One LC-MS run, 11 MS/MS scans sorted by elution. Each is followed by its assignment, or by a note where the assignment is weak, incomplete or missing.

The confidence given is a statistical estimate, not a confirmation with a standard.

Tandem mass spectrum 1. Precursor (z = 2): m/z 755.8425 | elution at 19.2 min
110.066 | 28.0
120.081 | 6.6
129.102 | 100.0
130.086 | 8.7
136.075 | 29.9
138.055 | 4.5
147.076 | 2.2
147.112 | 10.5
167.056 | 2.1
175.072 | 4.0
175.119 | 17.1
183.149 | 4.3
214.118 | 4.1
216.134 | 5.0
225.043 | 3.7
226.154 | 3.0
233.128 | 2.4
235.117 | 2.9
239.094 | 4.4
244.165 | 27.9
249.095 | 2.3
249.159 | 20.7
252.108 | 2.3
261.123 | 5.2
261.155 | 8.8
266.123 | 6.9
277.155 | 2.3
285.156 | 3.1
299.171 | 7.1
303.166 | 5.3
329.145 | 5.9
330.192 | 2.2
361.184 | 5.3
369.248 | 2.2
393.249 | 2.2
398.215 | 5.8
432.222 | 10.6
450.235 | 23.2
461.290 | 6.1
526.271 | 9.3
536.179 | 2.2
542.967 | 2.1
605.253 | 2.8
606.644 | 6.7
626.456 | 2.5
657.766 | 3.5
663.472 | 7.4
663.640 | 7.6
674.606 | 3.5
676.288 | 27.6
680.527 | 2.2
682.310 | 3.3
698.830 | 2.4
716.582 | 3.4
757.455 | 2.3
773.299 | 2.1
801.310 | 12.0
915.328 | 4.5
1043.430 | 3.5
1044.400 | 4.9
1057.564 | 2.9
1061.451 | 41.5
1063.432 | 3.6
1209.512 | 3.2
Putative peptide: SSKFPYC(+57.02)DGAHNK
Probability correct: 0.99
Peaks accounted for: 147.112 (y1), 261.155 (y2), 398.215 (y3), 526.271 (y5), 1061.451 (y9), 175.072 (b2), 303.166 (b3), 450.235 (b4), 129.102 (y1-H2O), 130.086 (y1-NH3), 1043.430 (y9-H2O), 1044.400 (y9-NH3), 285.156 (b3-H2O), 432.222 (b4-H2O), 147.076 (a2), 266.123 (int. GAH), 536.179 (int. PYC(+57.02)D), 120.081 (immonium F), 136.075 (immonium Y)

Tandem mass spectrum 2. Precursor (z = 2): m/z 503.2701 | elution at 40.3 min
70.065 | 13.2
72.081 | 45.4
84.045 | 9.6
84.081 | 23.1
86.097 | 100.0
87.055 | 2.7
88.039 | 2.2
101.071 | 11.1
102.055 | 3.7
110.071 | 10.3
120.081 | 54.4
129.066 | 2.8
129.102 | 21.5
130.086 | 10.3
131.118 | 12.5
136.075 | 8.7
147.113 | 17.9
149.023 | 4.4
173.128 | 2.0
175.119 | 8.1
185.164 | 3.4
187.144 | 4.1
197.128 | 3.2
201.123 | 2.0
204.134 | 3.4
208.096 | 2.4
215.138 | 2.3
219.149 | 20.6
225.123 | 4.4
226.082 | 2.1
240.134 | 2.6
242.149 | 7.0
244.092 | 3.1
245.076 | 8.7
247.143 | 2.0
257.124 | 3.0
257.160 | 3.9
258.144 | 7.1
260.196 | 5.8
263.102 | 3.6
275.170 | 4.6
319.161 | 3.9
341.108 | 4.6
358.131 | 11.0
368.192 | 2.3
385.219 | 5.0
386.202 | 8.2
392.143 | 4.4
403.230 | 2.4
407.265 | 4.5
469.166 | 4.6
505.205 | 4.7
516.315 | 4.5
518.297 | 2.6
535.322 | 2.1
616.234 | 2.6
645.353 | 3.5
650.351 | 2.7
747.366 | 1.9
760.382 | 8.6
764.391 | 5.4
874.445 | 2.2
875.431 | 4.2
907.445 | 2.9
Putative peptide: IQNDQFLK
Probability correct: 0.99
Peaks accounted for: 147.113 (y1), 260.196 (y2), 407.265 (y3), 535.322 (y4), 650.351 (y5), 764.391 (y6), 242.149 (b2), 129.102 (y1-H2O), 130.086 (y1-NH3), 518.297 (y4-NH3), 747.366 (y6-NH3), 874.445 (y7-H2O), 875.431 (y7-NH3), 225.123 (b2-NH3), 244.092 (int. DQ), 505.205 (int. NDQF), 84.045 (immonium Q-NH3), 84.081 (immonium K-NH3), 86.097 (immonium L/I), 87.055 (immonium N), 88.039 (immonium D), 101.071 (immonium Q), 120.081 (immonium F)

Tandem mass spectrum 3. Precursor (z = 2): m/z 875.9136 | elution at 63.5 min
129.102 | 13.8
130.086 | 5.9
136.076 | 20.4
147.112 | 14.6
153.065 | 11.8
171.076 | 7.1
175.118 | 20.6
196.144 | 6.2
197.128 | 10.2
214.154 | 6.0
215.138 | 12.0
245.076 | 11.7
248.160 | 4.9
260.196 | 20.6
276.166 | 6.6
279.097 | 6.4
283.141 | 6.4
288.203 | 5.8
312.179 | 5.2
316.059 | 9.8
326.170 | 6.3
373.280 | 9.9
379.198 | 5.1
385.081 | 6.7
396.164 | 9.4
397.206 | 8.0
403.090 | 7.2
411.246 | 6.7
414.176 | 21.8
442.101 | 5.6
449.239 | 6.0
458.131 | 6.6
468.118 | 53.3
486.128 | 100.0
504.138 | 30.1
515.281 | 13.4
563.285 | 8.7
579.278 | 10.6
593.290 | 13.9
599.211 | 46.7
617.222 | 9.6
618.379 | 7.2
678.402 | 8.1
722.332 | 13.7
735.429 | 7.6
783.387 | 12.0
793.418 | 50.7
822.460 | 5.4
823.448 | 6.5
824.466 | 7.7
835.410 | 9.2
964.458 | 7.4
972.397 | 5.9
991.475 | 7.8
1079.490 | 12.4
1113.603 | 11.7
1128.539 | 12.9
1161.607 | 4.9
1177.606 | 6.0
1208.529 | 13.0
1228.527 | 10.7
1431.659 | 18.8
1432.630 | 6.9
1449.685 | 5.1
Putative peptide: GPQLYHM(+15.99)DPSGTYIR
Probability correct: 0.90
Peaks accounted for: 175.118 (y1), 288.203 (y2), 793.418 (y7), 283.141 (b3), 1128.539 (y10-CH4SO), 379.198 (b4-NH3), 136.076 (immonium Y)

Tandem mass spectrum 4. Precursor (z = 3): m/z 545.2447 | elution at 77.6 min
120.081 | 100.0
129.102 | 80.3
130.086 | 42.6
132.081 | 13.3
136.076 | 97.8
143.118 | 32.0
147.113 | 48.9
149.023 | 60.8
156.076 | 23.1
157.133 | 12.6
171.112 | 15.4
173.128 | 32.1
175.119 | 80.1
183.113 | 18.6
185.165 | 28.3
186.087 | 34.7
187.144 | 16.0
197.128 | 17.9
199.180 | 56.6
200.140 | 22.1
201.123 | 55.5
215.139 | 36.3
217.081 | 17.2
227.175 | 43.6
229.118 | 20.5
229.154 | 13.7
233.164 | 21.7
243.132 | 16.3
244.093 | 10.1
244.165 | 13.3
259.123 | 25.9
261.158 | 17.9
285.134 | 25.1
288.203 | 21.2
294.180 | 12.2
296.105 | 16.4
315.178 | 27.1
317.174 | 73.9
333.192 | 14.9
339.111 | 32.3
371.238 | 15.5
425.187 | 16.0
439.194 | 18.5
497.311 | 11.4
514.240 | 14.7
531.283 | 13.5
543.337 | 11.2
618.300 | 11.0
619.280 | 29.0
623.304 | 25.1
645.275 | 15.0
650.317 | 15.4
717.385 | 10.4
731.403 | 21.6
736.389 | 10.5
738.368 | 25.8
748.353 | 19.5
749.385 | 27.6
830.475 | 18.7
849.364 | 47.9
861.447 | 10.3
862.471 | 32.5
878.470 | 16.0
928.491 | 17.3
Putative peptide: WANANDITEFHC(+57.02)R
Probability correct: 0.90
Peaks accounted for: 175.119 (y1), 619.280 (y4), 849.364 (y6), 425.187 (y6^2), 120.081 (immonium F)

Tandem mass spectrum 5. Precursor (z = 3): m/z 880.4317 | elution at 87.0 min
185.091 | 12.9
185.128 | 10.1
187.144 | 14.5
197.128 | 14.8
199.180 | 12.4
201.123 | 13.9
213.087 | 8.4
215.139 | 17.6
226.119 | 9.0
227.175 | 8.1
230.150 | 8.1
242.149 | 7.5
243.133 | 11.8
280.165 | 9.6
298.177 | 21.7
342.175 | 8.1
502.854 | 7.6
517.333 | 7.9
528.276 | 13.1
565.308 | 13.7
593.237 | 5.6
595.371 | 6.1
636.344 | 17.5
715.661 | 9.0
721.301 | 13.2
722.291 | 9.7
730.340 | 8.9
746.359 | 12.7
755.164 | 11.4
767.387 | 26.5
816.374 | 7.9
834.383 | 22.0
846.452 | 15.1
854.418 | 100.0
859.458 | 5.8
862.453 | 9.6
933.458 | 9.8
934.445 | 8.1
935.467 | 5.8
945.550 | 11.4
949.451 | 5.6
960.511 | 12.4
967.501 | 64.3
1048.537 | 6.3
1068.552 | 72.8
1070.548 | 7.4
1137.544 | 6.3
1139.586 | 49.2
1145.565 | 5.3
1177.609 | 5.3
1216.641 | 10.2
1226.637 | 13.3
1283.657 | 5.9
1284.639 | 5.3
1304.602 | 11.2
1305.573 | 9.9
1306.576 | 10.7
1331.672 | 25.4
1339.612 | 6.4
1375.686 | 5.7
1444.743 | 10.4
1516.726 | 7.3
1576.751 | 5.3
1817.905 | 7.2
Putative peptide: TKPSSAGKPLM(+15.99)GYEEIVIQEDDSK picked at isotope +1
Probability correct: 0.80
Other possibilities: something else (0.20)
Peaks accounted for: 593.237 (y5), 721.301 (y6), 834.383 (y7), 933.458 (y8), 1304.602 (y11), 230.150 (b2), 1145.565 (b21^2), 816.374 (y7-H2O)

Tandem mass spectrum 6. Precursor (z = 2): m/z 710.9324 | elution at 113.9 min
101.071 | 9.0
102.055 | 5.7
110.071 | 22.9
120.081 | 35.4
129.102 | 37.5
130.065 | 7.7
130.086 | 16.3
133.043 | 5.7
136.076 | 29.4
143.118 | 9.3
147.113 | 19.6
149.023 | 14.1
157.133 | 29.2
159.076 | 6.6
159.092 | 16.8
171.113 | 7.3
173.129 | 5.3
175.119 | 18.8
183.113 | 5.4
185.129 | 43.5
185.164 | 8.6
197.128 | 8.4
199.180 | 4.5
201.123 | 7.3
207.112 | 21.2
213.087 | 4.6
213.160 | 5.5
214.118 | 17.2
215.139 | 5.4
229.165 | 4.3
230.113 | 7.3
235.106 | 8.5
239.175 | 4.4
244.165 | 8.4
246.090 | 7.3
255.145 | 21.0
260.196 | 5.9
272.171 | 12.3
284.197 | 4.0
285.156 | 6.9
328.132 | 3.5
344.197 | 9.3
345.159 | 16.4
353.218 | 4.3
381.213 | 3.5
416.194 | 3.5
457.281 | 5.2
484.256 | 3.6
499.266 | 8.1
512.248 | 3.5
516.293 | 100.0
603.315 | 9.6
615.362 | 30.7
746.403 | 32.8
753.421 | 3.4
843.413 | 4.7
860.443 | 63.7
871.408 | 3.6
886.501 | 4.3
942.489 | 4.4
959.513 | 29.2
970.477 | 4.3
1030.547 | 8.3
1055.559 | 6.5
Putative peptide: SFTQLKPVFIIK
Probability correct: 0.90
Peaks accounted for: 147.113 (y1), 260.196 (y2), 235.106 (b2), 129.102 (y1-H2O), 130.086 (y1-NH3), 344.197 (b6-H2O^2), 207.112 (a2), 101.071 (immonium Q), 120.081 (immonium F)

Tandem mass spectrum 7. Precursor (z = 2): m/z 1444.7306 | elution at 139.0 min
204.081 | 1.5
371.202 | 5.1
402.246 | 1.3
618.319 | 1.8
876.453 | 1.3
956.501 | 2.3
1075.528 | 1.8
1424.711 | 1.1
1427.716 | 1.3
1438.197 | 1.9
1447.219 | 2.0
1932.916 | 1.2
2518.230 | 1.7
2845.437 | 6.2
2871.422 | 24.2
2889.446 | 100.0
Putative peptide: RVDELTIEVNTLTSQNSQLESENLR
Probability correct: 0.60
Other possibilities: something else (0.40)
Peaks accounted for: 402.246 (y3), 618.319 (y5), 1075.528 (y9), 2518.230 (y22), 371.202 (b3), 956.501 (b8)

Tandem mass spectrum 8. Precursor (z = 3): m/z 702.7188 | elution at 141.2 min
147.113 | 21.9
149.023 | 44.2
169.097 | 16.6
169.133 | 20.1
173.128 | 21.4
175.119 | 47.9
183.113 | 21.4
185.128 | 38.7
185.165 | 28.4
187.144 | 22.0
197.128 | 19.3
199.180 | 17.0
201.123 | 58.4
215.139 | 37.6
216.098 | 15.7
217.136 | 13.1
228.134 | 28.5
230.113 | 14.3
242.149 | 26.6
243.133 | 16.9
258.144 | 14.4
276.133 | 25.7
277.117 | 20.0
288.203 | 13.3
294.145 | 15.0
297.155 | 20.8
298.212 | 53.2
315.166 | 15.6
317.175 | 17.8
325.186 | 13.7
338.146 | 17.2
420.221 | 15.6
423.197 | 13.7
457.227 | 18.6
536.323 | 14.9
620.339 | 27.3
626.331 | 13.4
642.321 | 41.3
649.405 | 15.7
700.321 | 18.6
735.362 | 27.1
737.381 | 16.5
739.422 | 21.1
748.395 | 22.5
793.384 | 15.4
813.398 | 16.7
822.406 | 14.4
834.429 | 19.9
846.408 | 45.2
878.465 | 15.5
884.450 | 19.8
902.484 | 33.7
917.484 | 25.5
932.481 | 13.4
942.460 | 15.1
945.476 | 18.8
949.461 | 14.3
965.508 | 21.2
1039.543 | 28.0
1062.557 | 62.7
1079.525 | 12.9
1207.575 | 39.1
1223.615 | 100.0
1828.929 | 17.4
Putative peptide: INSIQTLLPALELC(+57.02)HQQK
Probability correct: 0.90
Peaks accounted for: 147.113 (y1), 700.321 (y5), 813.398 (y6), 942.460 (y7), 1223.615 (y10), 228.134 (b2), 315.166 (b3), 258.144 (y2-NH3), 297.155 (b3-H2O)
Likely interfering peptide: EHAPSIIFMDEVDSIGSTR/3 at m/z 702.00, with 175.119 (y1), 338.146 (b3), 420.221 (y4), 620.339 (y6), 735.362 (y7), 748.395 (b7), 834.429 (y8)

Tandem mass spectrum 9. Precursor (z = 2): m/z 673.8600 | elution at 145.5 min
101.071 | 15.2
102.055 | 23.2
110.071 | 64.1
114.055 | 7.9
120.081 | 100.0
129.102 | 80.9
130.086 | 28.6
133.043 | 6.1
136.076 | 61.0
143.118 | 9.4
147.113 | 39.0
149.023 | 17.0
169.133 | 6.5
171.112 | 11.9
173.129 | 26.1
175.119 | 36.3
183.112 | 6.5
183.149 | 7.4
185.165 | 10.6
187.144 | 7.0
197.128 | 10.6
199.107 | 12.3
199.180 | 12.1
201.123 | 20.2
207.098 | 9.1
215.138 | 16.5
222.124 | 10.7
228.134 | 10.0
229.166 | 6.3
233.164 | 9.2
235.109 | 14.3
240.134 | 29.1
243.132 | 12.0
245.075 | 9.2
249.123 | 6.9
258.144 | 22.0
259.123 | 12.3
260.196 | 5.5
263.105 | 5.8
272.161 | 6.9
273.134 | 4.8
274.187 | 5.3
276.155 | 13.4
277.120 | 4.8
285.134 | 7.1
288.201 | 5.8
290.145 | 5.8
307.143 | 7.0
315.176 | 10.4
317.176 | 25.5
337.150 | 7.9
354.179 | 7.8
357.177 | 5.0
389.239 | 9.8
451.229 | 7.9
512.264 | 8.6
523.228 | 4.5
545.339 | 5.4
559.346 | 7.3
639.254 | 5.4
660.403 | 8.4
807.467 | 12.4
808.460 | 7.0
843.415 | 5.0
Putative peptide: (-17.03)-QKNWFTGLLEK
Probability correct: 0.99
Peaks accounted for: 147.113 (y1), 276.155 (y2), 389.239 (y3), 559.346 (y5), 660.403 (y6), 807.467 (y7), 240.134 (b2), 354.179 (b3), 129.102 (y1-H2O), 130.086 (y1-NH3), 258.144 (y2-H2O), 222.124 (b2-H2O), 337.150 (b3-NH3), 523.228 (b4-NH3), 272.161 (int. TGL), 101.071 (immonium Q), 102.055 (immonium E), 120.081 (immonium F)

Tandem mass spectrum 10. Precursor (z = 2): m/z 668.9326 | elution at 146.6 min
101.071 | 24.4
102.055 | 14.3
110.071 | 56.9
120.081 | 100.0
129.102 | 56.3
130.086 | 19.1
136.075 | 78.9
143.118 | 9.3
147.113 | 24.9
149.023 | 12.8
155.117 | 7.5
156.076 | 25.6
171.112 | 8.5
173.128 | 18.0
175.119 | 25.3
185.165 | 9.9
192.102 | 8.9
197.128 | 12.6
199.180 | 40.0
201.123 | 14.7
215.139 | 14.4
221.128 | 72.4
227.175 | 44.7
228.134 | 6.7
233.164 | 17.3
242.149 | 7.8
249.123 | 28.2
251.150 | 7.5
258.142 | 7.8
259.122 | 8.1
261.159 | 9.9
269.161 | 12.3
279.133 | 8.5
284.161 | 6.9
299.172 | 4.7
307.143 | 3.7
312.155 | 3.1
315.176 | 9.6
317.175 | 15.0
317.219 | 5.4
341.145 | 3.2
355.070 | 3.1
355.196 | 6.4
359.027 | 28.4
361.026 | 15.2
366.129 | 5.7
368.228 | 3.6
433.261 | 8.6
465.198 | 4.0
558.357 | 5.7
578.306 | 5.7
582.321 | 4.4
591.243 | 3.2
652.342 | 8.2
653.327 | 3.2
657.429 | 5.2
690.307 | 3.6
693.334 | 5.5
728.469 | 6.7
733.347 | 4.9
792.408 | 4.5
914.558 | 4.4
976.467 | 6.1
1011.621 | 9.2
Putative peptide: ILVPSVAVGAIIGK
Probability correct: 0.99
Peaks accounted for: 147.113 (y1), 317.219 (y3), 558.357 (y6), 657.429 (y7), 728.469 (y8), 914.558 (y10), 1011.621 (y11), 227.175 (b2), 129.102 (y1-H2O), 130.086 (y1-NH3), 199.180 (a2)

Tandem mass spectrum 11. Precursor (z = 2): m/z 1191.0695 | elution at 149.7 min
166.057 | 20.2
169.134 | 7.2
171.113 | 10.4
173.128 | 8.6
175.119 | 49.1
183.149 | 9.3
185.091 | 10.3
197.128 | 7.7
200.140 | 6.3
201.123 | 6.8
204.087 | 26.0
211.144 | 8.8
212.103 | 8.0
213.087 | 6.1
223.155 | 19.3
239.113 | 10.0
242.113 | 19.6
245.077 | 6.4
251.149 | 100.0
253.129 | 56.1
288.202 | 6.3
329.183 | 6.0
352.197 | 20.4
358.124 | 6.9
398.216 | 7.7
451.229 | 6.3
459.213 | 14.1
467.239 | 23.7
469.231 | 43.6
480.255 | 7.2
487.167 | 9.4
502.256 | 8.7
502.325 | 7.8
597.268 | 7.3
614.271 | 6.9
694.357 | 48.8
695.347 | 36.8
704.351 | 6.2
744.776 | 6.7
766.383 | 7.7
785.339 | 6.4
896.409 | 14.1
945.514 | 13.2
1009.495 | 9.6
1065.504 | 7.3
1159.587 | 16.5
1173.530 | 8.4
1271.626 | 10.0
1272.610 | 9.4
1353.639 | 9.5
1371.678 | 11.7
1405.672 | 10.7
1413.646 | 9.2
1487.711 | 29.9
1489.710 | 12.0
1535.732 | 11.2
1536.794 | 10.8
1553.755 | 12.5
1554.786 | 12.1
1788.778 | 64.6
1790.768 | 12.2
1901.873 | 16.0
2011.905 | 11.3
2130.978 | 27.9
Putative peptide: LHTQLGDESEYVLSDFGSLDR
Probability correct: 0.99
Peaks accounted for: 175.119 (y1), 694.357 (y6), 896.409 (y8), 1009.495 (y9), 1271.626 (y11), 1487.711 (y13), 1788.778 (y16), 1901.873 (y17), 2130.978 (y19), 251.149 (b2), 352.197 (b3), 480.255 (b4), 2011.905 (y18-H2O), 223.155 (a2), 171.113 (int. LG), 173.128 (int. LS-CO), 201.123 (int. LS), 239.113 (int. HT), 245.077 (int. DE)

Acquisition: Organism: Schistosoma mansoni. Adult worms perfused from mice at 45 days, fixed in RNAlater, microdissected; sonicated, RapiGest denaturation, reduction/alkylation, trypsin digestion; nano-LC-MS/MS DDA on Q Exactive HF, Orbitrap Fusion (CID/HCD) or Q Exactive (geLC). Experimental condition: material: male posterior third (back end); time: adult, 45 days after mouse infection; sex: male. For digestion, trypsin was used.